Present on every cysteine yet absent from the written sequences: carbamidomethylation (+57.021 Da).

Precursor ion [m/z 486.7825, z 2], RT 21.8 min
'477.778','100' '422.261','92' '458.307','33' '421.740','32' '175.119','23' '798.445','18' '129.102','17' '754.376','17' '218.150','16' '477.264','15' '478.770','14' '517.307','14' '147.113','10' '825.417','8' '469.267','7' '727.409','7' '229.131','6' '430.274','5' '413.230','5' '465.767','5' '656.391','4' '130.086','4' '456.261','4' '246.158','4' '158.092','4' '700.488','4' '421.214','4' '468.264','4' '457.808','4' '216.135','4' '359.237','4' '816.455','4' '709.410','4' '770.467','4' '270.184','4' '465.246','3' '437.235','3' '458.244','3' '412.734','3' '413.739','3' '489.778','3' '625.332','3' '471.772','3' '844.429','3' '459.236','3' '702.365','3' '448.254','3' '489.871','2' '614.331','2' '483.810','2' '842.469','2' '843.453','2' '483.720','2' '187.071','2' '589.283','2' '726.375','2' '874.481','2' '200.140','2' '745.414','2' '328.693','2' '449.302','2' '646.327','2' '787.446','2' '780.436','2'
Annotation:
- y1 +R, 175.119
- y2 +A, 246.158
- y3 +L, 359.237
- y4 +A, 430.274
- y5 +S, 517.307
- y8^2+ +GLR, 422.261
- b2 +EG, 187.071
- b4 +LR, 456.261
- b6 +SA, 614.331
- b7 +L, 727.409
- b8 +A, 798.445
- y1-17, 158.092
- y2-17, 229.131
- y6-17, 656.391
- y6-17^2+, 328.693
- b7-18, 709.410
- b8-18, 780.436
- precursor-18^2+, 477.778
Suggested sequence: EGLRSALAR - near certain, 99%
Modifications: none
Molecular formula: C40H73N15O13
Calculated monoisotopic mass: 971.5512 Da
Cleavages seen: 7 of 8
Order not shown by the fragments: L3-R4

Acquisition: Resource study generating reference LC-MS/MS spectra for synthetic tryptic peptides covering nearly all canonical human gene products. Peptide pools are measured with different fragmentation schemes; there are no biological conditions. MS/MS fragmentation: HCD. The sample consists of synthetic peptides.